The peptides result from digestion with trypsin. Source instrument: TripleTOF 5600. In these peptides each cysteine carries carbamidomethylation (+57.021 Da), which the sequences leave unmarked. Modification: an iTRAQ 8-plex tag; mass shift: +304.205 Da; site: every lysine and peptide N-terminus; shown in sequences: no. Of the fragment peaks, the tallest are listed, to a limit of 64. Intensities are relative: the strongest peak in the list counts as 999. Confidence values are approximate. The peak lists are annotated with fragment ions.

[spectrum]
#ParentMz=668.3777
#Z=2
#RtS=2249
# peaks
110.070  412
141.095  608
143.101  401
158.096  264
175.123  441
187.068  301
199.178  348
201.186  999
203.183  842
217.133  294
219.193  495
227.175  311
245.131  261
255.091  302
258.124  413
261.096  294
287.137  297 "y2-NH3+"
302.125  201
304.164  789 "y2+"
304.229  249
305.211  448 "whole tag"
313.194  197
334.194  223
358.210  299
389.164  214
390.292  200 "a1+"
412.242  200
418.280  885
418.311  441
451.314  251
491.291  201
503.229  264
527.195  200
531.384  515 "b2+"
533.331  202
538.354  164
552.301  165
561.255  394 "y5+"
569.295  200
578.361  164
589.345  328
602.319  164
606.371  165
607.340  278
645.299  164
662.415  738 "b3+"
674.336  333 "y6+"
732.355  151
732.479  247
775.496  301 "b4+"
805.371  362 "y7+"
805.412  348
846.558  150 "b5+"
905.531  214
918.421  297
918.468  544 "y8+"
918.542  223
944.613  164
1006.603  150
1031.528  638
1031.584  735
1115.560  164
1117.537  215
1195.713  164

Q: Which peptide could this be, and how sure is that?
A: LLMIAGEER
Confidence in the match: secure
Alternatives: none close

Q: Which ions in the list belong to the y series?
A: y2, y5, y6, y7 and y8.

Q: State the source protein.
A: Citron rho-interacting kinase (Cit, E9PSL7), residues 1670 to 1678.

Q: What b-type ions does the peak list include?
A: b2, b3, b4 and b5.